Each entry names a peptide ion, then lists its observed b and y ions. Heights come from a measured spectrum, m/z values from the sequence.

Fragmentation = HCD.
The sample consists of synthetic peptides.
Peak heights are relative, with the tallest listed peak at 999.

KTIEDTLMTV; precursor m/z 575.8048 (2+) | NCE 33
118.09,317 <y1>
219.13,999 <y2>
350.17,61 <y3>
472.28,87 <b4>
587.30,107 <b5>
688.35,246 <b6>
801.44,892 <b7>
932.48,426 <b8>
1033.52,76 <b9>

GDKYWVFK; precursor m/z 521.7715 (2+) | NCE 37
147.11,699 <y1>
173.06,72 <b2>
294.18,999 <y2>
301.15,99 <b3>
325.65,16 <b5^2>
375.18,3 <b6^2>
393.25,281 <y3>
435.75,81 <y6^2>
464.21,221 <b4>
493.26,25 <y7^2>
579.33,220 <y4>
650.29,117 <b5>
742.39,251 <y5>
749.36,85 <b6>
870.49,38 <y6>
896.43,8 <b7>
985.51,3 <y7>

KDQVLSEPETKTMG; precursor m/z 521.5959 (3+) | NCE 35
186.60,3 <b3^2>
207.08,59 <y2>
244.13,95 <b2>
292.67,17 <b5^2>
308.13,33 <y3>
336.19,40 <b6^2>
372.19,99 <b3>
382.19,999 <y7^2>
400.71,5 <b7^2>
436.22,99 <y4>
471.26,302 <b4>
537.27,197 <y5>
584.34,145 <b5>
628.33,13 <b11^2>
666.31,96 <y6>
671.37,107 <b6>
678.85,18 <b12^2>
763.37,222 <y7>
800.41,130 <b7>
897.47,4 <b8>
979.44,8 <y9>
1026.51,6 <b9>

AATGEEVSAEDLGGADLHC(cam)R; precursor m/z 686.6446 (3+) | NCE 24
143.08,214 <b2>
175.12,29 <y1>
244.13,172 <b3>
293.15,29 <y4^2>
301.15,36 <b4>
335.15,63 <y2>
350.66,12 <y5^2>
386.18,16 <y6^2>
414.69,38 <y7^2>
430.19,92 <b5>
443.20,83 <y8^2>
472.21,65 <y3>
499.75,90 <y9^2>
557.26,57 <y10^2>
559.24,91 <b6>
585.29,47 <y4>
621.78,107 <y11^2>
657.30,335 <y12^2>
658.30,146 <b7>
700.32,61 <y5>
700.81,999 <y13^2>
745.34,15 <b8>
750.35,579 <y14^2>
771.36,31 <y6>
814.87,627 <y15^2>
816.37,49 <b9>
828.38,84 <y7>
879.39,226 <y16^2>
885.40,195 <y8>
907.90,653 <y17^2>
958.43,486 <y18^2>
993.94,16 <y19^2>
1060.44,30 <b11>
1113.51,37 <y10>
1242.55,18 <y11>
1400.62,21 <y13>

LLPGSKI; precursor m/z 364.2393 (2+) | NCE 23
132.10,101 <y1>
227.18,236 <b2>
251.16,999 <y5^2>
260.20,65 <y2>
307.70,9 <y6^2>
347.23,58 <y3>
404.25,129 <y4>
501.30,999 <y5>
614.39,21 <y6>